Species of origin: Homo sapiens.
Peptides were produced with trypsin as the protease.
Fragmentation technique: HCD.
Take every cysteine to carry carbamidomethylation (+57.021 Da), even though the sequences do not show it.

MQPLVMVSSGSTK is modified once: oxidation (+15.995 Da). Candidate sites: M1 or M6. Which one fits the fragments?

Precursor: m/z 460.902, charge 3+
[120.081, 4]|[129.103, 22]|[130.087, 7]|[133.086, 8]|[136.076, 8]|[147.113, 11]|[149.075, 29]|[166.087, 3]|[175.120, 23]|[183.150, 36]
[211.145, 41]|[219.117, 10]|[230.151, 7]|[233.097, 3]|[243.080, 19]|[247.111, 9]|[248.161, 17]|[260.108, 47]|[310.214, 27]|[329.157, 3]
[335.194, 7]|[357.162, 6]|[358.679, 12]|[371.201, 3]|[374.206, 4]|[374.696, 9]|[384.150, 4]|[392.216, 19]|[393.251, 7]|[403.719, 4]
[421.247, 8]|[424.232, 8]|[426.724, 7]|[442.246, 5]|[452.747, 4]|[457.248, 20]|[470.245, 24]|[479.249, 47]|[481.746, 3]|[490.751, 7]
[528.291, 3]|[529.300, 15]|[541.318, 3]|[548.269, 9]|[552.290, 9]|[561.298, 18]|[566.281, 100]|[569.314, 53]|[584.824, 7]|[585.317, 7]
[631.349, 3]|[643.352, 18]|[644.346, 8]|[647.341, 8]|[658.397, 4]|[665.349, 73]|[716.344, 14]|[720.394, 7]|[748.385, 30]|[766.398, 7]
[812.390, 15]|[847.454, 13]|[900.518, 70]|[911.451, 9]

The modification is placed on M6, which gives MQPLVM(+15.99)VSSGSTK. Take b2 at 260.108, b4 at 470.245 and b5 at 569.314: this evidence fits M6 and not M1.

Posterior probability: 99%
Fragment annotation: 129.103 (y1-H2O); 130.087 (y1-NH3); 147.113 (y1); 183.150 (internal PL-CO); 211.145 (internal PL); 219.117 (internal VM(+15.99)-CO); 230.151 (y2-H2O); 243.080 (b2-NH3); 247.111 (internal VM(+15.99)); 248.161 (y2); 260.108 (b2); 310.214 (internal PLV); 335.194 (y3); 357.162 (b3); 374.206 (y4-H2O); 392.216 (y4); 457.248 (internal PLVM(+15.99)); 470.245 (b4); 479.249 (y5); 529.300 (y11-CH4SO++); 541.318 (a5); 548.269 (y6-H2O); 552.290 (b5-NH3); 561.298 (y11++); 566.281 (y6); 569.314 (b5); 643.352 (internal PLVM(+15.99)VS); 647.341 (y7-H2O); 665.349 (y7); 716.344 (b6); 748.385 (y8-CH4SO); 812.390 (y8); 847.454 (y9-CH4SO); 911.451 (y9)